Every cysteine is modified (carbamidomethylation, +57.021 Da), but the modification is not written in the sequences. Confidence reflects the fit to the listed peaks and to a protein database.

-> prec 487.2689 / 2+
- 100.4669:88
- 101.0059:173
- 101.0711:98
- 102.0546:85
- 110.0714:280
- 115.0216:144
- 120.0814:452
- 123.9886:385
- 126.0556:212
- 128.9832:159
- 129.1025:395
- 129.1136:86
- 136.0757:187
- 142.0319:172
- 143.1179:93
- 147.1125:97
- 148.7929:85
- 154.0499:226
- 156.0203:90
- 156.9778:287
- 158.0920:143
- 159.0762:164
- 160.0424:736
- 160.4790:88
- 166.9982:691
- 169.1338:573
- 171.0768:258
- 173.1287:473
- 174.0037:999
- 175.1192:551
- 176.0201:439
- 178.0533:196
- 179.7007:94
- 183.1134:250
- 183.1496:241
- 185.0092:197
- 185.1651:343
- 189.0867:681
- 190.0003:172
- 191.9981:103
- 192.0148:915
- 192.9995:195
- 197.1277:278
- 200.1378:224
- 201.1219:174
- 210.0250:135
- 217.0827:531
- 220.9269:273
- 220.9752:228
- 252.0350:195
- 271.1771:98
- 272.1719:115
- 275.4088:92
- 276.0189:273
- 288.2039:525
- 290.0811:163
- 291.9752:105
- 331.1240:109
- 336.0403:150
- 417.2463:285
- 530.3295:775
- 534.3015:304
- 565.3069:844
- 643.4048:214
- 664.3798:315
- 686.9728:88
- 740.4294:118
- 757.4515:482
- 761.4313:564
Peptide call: SENILEIR, probability 0.99
Modifications: none
Error: -0.8 ppm
Intensity explained: 23%
Bond coverage: 6 of 7
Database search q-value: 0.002
Measured neutral mass: 972.523 Da
Ions assigned:
- 102.05: immonium E
- 129.11: immonium R
- 158.09: y1-NH3
- 175.12: y1
- 189.09: a2
- 217.08: b2
- 271.18: y2-NH3
- 288.20: y2
- 331.12: b3
- 417.25: y3
- 530.33: y4
- 643.40: y5
- 740.43: y6-NH3
- 757.45: y6

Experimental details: Digested with trypsin. Acquisition was done on Orbitrap Fusion. Note that fragments of known charge are reported as if singly charged.